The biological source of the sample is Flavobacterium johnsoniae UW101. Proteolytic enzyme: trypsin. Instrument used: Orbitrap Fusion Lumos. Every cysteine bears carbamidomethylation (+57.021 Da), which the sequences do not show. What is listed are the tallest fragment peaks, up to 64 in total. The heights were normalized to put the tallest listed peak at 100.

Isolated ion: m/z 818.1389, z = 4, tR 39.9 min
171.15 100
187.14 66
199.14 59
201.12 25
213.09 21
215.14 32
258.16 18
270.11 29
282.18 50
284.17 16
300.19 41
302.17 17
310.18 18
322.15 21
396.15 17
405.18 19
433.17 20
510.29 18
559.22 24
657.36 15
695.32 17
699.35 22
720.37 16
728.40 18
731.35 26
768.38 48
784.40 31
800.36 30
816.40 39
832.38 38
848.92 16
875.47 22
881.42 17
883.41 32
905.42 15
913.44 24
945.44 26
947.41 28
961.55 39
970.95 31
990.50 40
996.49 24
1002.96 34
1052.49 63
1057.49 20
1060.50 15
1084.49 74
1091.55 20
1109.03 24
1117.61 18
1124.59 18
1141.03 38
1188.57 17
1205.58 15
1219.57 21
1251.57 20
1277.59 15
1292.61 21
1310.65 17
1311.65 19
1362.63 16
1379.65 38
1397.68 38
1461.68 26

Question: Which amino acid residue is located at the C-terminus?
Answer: Arginine, symbol R.

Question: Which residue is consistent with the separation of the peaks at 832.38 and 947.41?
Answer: Observed 115.03, residue mass 115.03, matched to aspartate (D).

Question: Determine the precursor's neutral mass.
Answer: First m/z − 1.00728, then × 4: 3268.526 Da.

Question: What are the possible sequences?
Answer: VVTLSGPDGYIYDEEGISGEKIDHMLEM[Oxidation]R, 0.90; or VVTLSGPDGYIYDEEGISGEKIDHM[Oxidation]LEMR, 0.10
The doubt is over which residue is modified.

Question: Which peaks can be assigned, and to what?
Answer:
322.15  y2
695.32  y5
832.38  y6
947.41  y7
1060.50  y8
1461.68  y12
731.35  y12^2
816.40  y14^2
945.44  y16^2
1002.96  y17^2
1084.49  y18^2
1141.03  y19^2
1057.49  y28^3
199.14  b2
300.19  b3
258.16  y2-CH4SO
768.38  y6-CH4SO
883.41  y7-CH4SO
996.49  y8-CH4SO
1124.59  y9-CH4SO
1310.65  y11-CH4SO
1397.68  y12-CH4SO
699.35  y12-CH4SO^2
784.40  y14-CH4SO^2
913.44  y16-CH4SO^2
970.95  y17-CH4SO^2
1052.49  y18-CH4SO^2
1109.03  y19-CH4SO^2
282.18  b3-H2O
171.15  a2
270.11  internal GPD
302.17  internal TLS
433.17  internal PDGY
1311.65  y11-CH4SO 13C

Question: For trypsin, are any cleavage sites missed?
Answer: Missed cleavage count: 1; located after K21.

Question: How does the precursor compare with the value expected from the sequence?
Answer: Computed m/z 818.1390, giving -0.1 ppm error.